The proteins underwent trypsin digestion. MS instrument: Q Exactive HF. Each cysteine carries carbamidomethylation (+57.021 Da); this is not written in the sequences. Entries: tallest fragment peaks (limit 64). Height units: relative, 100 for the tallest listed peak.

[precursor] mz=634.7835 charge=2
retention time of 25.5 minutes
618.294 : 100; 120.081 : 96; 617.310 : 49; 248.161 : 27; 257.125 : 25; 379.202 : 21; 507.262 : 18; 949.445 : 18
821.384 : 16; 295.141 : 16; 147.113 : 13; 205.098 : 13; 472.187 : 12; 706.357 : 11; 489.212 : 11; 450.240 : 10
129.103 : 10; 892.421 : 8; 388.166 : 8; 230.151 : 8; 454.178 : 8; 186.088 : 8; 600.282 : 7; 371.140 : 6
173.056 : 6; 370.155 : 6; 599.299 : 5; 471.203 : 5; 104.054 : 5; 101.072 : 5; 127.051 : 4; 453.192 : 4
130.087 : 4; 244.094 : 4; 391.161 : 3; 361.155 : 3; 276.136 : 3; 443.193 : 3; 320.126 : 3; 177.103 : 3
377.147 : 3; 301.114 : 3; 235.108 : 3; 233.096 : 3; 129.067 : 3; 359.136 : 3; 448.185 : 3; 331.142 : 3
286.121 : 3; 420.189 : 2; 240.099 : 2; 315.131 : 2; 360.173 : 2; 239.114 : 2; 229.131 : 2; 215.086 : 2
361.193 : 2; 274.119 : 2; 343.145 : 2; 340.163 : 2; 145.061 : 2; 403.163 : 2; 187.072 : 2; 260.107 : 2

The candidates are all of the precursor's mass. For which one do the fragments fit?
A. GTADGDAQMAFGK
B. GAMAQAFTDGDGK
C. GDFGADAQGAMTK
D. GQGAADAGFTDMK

GDFGADAQGAMTK, labeled C. Ion matches (b and y): 1 for A, 4 for B, 13 for C and 2 for D.

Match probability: 99%
Fragment assignments: y1 at 147.113, y2 at 248.161, y3 at 379.202, y4 at 450.240, y5 at 507.262, y7 at 706.357, y8 at 821.384, y9 at 892.421, y10 at 949.445, b2 at 173.056, b3 at 320.126, b4 at 377.147, b5 at 448.185, y1-H2O at 129.103, y1-NH3 at 130.087, y2-H2O at 230.151, y3-H2O at 361.193, y6-H2O at 617.310, y6-NH3 at 618.294, b4-H2O at 359.136, a2 at 145.061, a5 at 420.189, int. GA at 129.067, int. FG-CO at 177.103, int. QG at 186.088, int. AD at 187.072, int. FG at 205.098, int. MT-H2O at 215.086, int. MT at 233.096, int. GAD at 244.094, int. AQG at 257.125, int. GAM at 260.107, int. FGA at 276.136, int. DAQ at 315.131, int. GAMT at 361.155, int. QGAM at 388.166, int. DFGA at 391.161, Q immonium at 101.072, M immonium at 104.054, F immonium at 120.081